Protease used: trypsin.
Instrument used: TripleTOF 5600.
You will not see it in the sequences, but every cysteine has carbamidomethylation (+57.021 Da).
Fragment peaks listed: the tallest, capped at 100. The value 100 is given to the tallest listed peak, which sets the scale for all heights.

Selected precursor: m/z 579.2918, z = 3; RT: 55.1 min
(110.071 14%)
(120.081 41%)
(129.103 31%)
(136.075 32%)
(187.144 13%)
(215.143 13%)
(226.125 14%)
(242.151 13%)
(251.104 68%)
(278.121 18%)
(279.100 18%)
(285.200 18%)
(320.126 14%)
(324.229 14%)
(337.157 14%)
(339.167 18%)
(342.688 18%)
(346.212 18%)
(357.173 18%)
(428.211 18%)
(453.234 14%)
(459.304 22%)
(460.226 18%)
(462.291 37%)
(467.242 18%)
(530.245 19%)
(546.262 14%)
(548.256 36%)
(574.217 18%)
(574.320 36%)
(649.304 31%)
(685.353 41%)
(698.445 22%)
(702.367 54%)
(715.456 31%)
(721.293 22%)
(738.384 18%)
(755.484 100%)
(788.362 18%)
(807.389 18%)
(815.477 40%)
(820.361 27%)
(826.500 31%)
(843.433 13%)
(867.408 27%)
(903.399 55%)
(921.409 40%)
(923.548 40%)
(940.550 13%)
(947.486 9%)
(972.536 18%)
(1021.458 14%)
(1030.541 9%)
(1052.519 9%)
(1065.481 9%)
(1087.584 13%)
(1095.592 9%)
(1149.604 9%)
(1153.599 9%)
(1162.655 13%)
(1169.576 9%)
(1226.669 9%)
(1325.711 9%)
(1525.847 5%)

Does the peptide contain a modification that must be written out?
No.

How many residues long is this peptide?
Its length is 15 residues.

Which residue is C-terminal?
K, lysine.

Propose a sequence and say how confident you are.
DYSAHFVTIQDLQAK
Chance of being right: 99%

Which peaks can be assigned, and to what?
110.071 immonium H | 120.081 immonium F | 129.103 y1-18 | 136.075 immonium Y | 251.104 a2 | 279.100 b2 | 342.688 y6-18^2 | 346.212 y3 | 428.211 int(DLQA) | 574.217 b5 | 574.320 y5 | 685.353 y6-17 | 702.367 y6 | 721.293 b6 | 815.477 y7 | 820.361 b7 | 903.399 b8-18 | 921.409 b8 | 1162.655 y10

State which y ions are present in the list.
y3, y5, y6, y7 and y10.

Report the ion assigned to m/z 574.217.
Identity of m/z 574.217: b5 - the first 5 residues (DYSAH), charge 1+.

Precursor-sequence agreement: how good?
The error is -2.4 ppm, given a calculated m/z of 579.2932.